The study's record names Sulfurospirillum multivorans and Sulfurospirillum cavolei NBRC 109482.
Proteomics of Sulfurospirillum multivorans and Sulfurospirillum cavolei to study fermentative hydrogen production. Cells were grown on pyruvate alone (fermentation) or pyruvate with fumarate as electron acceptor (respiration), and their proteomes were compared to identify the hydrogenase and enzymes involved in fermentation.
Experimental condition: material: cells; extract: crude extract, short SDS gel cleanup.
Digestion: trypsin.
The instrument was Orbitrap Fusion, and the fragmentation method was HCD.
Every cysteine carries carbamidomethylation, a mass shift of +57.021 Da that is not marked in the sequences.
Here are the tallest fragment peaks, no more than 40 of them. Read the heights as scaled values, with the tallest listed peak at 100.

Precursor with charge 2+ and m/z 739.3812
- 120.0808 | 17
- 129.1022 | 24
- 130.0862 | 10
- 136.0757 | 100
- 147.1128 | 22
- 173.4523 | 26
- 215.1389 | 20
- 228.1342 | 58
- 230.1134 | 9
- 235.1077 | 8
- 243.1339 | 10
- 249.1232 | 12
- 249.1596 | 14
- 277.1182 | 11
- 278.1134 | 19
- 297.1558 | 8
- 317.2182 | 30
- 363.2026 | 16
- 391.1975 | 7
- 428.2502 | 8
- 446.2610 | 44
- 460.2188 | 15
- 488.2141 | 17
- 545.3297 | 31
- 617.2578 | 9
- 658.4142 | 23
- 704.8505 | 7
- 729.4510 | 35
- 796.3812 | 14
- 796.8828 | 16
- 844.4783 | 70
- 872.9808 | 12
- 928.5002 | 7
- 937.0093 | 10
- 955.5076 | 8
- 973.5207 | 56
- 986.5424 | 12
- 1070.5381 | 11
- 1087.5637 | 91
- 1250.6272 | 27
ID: GGLYNEDALVEGIK
ID confidence: 99%
Mods: none
Monoisotopic mass: 1476.7460 Da
Error: +1.2 ppm
Cleavages seen: 10 of 13
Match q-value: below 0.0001
Species: Sulfurospirillum multivorans
Stretches of unproven order: G1-L3, G12-I13
Peak identities: 147.1128 -> y1, 317.2182 -> y3, 446.2610 -> y4, 545.3297 -> y5, 658.4142 -> y6, 729.4510 -> y7, 844.4783 -> y8, 973.5207 -> y9, 1087.5637 -> y10, 1250.6272 -> y11, 228.1342 -> b3, 391.1975 -> b4, 129.1022 -> y1-H2O, 130.0862 -> y1-NH3, 428.2502 -> y4-H2O, 955.5076 -> y9-H2O, 1070.5381 -> y10-NH3, 488.2141 -> b5-NH3, 617.2578 -> b6-NH3, 363.2026 -> a4, 278.1134 -> int(YN), 136.0757 -> imm Y